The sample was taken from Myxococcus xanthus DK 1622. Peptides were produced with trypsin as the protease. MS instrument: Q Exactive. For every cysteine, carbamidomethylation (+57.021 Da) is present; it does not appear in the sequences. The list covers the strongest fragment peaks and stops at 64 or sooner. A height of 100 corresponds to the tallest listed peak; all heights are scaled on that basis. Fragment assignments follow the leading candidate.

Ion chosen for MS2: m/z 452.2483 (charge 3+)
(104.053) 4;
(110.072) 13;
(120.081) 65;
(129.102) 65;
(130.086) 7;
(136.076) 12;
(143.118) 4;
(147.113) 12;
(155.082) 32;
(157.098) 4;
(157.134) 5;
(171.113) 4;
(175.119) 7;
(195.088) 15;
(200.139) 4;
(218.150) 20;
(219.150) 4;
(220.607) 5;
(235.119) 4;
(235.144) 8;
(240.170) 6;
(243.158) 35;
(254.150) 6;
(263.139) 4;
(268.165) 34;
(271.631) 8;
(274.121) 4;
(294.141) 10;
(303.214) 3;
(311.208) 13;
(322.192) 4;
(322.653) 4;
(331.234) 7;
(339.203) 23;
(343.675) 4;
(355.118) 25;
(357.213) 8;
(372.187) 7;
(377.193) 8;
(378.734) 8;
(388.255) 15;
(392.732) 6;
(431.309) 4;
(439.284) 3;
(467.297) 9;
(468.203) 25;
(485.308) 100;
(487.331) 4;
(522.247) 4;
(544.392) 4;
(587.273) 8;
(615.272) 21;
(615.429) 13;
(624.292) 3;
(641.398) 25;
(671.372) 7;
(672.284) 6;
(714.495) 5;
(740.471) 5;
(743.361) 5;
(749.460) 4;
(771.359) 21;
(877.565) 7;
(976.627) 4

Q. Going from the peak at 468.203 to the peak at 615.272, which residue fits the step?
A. The step is 147.069; phenylalanine (F) has residue mass 147.068 and matches it.

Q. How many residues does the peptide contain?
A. 13 residues long.

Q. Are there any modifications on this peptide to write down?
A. No reportable modification.

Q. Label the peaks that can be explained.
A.
110.07 Imm-H
120.08 Imm-F
129.10 y1-H2O
130.09 y1-NH3
143.12 int GL-CO
147.11 y1
155.08 int PG
157.10 int VG
171.11 int GL
195.09 b2
200.14 y2-H2O
218.15 y2
243.16 y5++
254.15 int GVP
268.17 int PGL
274.12 int CL
331.23 y3
339.20 int PGLA
355.12 b3
388.26 y4
468.20 b4
485.31 y5
587.27 a5
615.27 b5
641.40 y7
740.47 y8
743.36 a7
771.36 b7

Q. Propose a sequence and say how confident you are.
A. GHCLFVGVPGLAK
Reliability: 0.99

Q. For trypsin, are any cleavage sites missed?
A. None.

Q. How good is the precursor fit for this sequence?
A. The m/z calculates to 452.2482, so the error is +0.3 ppm.

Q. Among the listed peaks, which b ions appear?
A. b2, b3, b4, b5 and b7.